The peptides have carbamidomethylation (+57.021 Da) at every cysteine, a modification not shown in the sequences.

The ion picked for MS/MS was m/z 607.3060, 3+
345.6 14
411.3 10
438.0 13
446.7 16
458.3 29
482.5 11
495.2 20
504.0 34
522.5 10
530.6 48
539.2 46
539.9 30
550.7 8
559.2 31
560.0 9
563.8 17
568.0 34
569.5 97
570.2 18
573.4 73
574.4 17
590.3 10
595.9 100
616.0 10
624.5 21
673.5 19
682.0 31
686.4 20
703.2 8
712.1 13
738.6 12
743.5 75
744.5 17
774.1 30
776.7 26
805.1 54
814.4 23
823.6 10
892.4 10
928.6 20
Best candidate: NPGEQSHAANAGLDIAVR (prob. 99%)
Mods: none
Elemental formula: C75H122N26O27
Precursor error: -0.6 ppm
Explained intensity: 66%
Backbone bonds with an ion: 14 of 17
From protein: L-ascorbate peroxidase 2, cytosolic (APX2, Q9FE01)
Position in protein: 63-80
Protein's organism: Oryza sativa
Precursor neutral mass: 1818.896 Da
Assigned peaks:
345.6 14 ?
411.3 10 b8^2+
438.0 13 ?
446.7 16 b9^2+
458.3 29 y4
482.5 11 ?
495.2 20 ?
504.0 34 b10^2+
522.5 10 ?
530.6 48 ?
539.2 46 b11^2+
539.9 30 ?
550.7 8 ?
559.2 31 ?
560.0 9 ?
563.8 17 ?
568.0 34 b12^2+
569.5 97 y17^3+
570.2 18 ?
573.4 73 y5
574.4 17 y5 isotope
590.3 10 ?
595.9 100 ?
616.0 10 ?
624.5 21 b13^2+
673.5 19 ?
682.0 31 b14^2+
686.4 20 y6
703.2 8 ?
712.1 13 y14^2+
738.6 12 b15^2+
743.5 75 y7
744.5 17 y7 isotope
774.1 30 b16^2+
776.7 26 y15^2+
805.1 54 y16^2+
814.4 23 y8 or b17-18^2+
823.6 10 b17^2+
892.4 10 b9
928.6 20 y9

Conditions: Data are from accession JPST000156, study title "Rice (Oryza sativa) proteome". The sample comes from Oryza sativa. Recorded for this sample: material: undifferentiated cultured cells; extract: tryptic digest. Proteolysis was carried out with trypsin. Tandem mass spectra were obtained on LTQ Orbitrap. Fragment tolerance: 0.5 m/z.